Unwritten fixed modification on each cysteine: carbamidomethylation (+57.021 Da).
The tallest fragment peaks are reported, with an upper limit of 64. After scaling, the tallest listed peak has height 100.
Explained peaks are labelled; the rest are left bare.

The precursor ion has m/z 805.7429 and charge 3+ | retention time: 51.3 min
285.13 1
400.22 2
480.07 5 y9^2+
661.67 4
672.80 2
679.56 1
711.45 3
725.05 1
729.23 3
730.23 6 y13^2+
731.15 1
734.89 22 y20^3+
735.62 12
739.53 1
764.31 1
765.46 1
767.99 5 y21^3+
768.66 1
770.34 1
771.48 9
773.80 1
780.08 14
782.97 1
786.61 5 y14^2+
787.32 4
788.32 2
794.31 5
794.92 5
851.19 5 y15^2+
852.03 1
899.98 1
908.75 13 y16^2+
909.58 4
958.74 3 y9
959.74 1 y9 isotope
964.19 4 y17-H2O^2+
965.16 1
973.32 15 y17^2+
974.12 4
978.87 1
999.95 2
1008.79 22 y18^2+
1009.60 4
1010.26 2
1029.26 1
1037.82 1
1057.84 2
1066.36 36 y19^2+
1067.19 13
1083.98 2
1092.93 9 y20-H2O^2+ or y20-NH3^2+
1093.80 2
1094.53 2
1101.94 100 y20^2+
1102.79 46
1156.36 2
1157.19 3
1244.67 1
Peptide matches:
1) NVADAEDELHTFDALLVRSATK (prob. 99%)
Modifications: none
Formula: C104H167N29O37
Error: -0.4 ppm
Share of listed intensity explained: 59%
Bond coverage: 10 of 21
Measured neutral mass: 2414.207 Da

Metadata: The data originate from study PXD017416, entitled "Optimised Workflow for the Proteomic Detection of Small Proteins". Taxonomy: Bacillus subtilis subsp. subtilis str. 168. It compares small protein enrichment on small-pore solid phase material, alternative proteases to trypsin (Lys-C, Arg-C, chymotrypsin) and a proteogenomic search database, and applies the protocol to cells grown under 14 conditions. Sample conditions: strain: 168 trp+; material: cells (intracellular proteins); extract: Lys-C digest; method: LTQ Orbitrap Elite, CID. Peptides were generated by digestion with trypsin. These are CID spectra. Fragment m/z values are accurate only to about 0.5.